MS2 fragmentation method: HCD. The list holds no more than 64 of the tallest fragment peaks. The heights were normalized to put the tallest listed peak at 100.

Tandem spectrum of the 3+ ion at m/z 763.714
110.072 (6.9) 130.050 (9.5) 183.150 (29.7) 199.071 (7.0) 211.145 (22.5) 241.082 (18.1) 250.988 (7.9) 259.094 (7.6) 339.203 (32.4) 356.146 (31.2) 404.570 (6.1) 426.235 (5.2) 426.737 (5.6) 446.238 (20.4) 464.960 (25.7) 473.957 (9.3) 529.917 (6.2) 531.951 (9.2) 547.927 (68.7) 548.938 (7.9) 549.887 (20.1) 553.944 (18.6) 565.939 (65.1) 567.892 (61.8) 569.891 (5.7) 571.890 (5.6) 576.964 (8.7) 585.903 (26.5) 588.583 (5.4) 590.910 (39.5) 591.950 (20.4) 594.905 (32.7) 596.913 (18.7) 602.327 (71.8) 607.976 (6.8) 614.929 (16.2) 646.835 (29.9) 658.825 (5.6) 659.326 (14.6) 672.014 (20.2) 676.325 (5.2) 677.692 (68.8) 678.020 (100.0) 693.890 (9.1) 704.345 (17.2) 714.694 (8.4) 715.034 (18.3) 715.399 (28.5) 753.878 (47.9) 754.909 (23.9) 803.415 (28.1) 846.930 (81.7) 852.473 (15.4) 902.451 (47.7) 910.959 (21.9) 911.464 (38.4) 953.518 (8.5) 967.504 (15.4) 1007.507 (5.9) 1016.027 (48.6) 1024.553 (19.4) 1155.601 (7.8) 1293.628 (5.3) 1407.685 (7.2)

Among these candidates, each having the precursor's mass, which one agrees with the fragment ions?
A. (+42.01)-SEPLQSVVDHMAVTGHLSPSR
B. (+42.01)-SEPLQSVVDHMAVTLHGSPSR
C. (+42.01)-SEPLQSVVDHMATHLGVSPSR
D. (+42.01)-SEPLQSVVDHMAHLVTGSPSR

Option C, (+42.01)-SEPLQSVVDHMATHLGVSPSR.

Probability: 99%
Annotated peaks: 110.072 = Imm-H, 130.050 = b1, 241.082 = b2-H2O, 259.094 = b2, 339.203 = int(PLQ), 356.146 = b3, 426.235 = int(PLQS), 426.737 = y8²⁺, 446.238 = y4, 602.327 = y6, 646.835 = y12²⁺, 677.692 = y19³⁺, 678.020 = y19³⁺ isotope, 704.345 = y13²⁺, 753.878 = y14²⁺, 803.415 = y15²⁺, 846.930 = y16²⁺, 852.473 = y8, 902.451 = y17-NH3²⁺, 910.959 = y17²⁺, 911.464 = y17²⁺ isotope, 953.518 = y9, 967.504 = y18²⁺, 1007.507 = y19-NH3²⁺, 1016.027 = y19²⁺, 1024.553 = y10, 1155.601 = y11, 1407.685 = y13